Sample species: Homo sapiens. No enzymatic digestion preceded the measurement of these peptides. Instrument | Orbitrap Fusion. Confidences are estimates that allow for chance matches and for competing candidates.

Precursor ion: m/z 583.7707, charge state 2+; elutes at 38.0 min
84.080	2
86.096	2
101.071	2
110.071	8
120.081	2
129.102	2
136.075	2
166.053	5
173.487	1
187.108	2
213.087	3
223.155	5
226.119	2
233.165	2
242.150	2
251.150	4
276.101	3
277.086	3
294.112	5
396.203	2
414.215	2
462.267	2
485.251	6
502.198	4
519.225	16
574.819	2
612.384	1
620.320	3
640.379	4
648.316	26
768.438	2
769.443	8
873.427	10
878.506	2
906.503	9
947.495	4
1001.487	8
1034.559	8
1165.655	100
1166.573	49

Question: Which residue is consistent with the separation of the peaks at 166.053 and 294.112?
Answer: The interval measures 128.059 and matches glutamine (Q), residue mass 128.059.

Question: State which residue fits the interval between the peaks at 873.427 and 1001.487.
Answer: gap=128.060; residue=glutamine (Q); residue mass=128.059

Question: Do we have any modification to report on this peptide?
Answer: Yes, modified as follows: oxidation on M9.

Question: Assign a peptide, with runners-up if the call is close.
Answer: HIYAYPQQM[Oxidation]
Probability: 0.99

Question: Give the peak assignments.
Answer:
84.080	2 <?>
86.096	2 <imm. L/I>
101.071	2 <imm. Q>
110.071	8 <imm. H>
120.081	2 <?>
129.102	2 <?>
136.075	2 <imm. Y>
166.053	5 <y1>
173.487	1 <?>
187.108	2 <?>
213.087	3 <?>
223.155	5 <a2>
226.119	2 <?>
233.165	2 <?>
242.150	2 <?>
251.150	4 <b2>
276.101	3 <y2-H2O>
277.086	3 <y2-NH3>
294.112	5 <y2>
396.203	2 <b3-H2O>
414.215	2 <b3>
462.267	2 <?>
485.251	6 <b4>
502.198	4 <y4-NH3>
519.225	16 <y4>
574.819	2 <?>
612.384	1 <?>
620.320	3 <a5>
640.379	4 <?>
648.316	26 <b5>
768.438	2 <?>
769.443	8 <?>
873.427	10 <b7>
878.506	2 <?>
906.503	9 <?>
947.495	4 <?>
1001.487	8 <b8>
1034.559	8 <?>
1165.655	100 <?>
1166.573	49 <?>

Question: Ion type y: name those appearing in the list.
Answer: y1, y2 and y4.

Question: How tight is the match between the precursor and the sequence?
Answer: Theory gives m/z 583.7686; the error is then +3.6 ppm.

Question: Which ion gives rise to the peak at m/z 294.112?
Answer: m/z 294.112 is identified as y2, representing the last 2 residues (QM), charge 1+.